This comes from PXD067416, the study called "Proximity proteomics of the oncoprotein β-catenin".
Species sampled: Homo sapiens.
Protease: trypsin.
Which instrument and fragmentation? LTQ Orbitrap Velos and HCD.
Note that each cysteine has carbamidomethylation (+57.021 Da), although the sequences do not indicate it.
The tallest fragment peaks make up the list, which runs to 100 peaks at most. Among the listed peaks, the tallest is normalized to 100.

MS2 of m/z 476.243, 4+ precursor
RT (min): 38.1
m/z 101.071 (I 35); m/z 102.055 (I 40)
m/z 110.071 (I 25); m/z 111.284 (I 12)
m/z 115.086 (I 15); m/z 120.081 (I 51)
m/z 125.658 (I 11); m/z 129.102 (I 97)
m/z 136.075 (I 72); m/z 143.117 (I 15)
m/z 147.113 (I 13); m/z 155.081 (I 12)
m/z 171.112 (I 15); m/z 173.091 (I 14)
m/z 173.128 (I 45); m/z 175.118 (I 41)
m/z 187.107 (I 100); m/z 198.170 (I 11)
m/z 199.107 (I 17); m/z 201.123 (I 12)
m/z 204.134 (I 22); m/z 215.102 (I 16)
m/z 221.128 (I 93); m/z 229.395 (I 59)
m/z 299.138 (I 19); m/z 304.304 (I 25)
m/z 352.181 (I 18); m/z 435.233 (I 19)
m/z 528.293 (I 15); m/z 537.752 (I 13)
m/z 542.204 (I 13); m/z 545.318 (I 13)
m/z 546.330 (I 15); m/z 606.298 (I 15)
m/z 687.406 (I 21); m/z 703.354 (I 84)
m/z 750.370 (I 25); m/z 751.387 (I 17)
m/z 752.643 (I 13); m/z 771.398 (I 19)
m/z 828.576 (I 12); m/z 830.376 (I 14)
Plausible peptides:
- TPTTPGFAAQNLPNGYPR: very likely
Molecular formula: C85H128N24O26 | Precursor neutral mass: 1900.943 Da | Order taken from the database: T1-P2, P5-L12, N14-G15, Y16-P17
Fragment assignments: 175.118 y1 | 435.233 y3 | 606.298 y5 | 703.354 y6 | 352.181 y6²⁺ | 751.387 y14²⁺ | 199.107 b2 | 171.112 a2 | 101.071 Q immonium | 120.081 F immonium | 136.075 Y immonium